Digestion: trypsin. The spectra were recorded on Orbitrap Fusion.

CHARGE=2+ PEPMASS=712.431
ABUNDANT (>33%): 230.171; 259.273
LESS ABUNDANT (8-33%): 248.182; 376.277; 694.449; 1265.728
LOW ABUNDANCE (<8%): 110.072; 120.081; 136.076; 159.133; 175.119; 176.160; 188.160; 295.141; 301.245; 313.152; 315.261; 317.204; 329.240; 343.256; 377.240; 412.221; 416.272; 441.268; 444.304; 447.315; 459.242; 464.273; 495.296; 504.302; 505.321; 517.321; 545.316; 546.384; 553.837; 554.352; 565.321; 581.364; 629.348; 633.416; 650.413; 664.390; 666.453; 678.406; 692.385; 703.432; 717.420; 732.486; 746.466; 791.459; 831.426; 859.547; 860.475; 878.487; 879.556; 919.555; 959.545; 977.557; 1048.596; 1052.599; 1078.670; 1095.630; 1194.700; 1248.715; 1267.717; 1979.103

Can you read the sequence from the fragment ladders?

The precursor at m/z 712.431 with charge 2+ has a neutral mass of 1422.847 Da.

The y ions, taken from the C-terminus, build up from water plus a proton (19.018):
y1 376.277: +357.259 = K(+229.16)
y2 447.315: +71.038 = A
y3 546.384: +99.069 = V
y4 633.416: +87.032 = S
y5 732.486: +99.070 = V
y6 879.556: +147.070 = F
y8 1095.630: +216.074 = tentatively D + T, or E + S, order unknown
Last y ion to whole peptide (MH+): 328.22 = V with the terminal +229.16

The b ladder begins at 1.007 (a proton) and is read from the N-terminus:
b1 329.240: +328.233 = V with the terminal +229.16
b2 416.272: +87.032 = S
b3 545.316: +129.044 = E
b4 692.385: +147.069 = F
b5 791.459: +99.074 = V
b6 878.487: +87.028 = S
b7 977.557: +99.070 = V
b8 1048.596: +71.039 = A
MH+ minus water minus the last b ion: 357.25 = K(+229.16)

The peptide matched here is [+229.1629]-VSEFVSVAK[+229.1629]; its mass is calculated as 1422.849 Da.

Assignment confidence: secure
Interpreted peaks: 376.277 [y1], 447.315 [y2], 546.384 [y3], 633.416 [y4], 732.486 [y5], 879.556 [y6], 1095.630 [y8], 329.240 [b1], 416.272 [b2], 545.316 [b3], 692.385 [b4], 791.459 [b5], 878.487 [b6], 977.557 [b7], 1048.596 [b8], 860.475 [b6-H2O], 959.545 [b7-H2O], 301.245 [a1], 517.321 [a3], 664.390 [a4], 703.432 [precursor-H2O^2], 120.081 [F immonium], 230.171 [intact tag]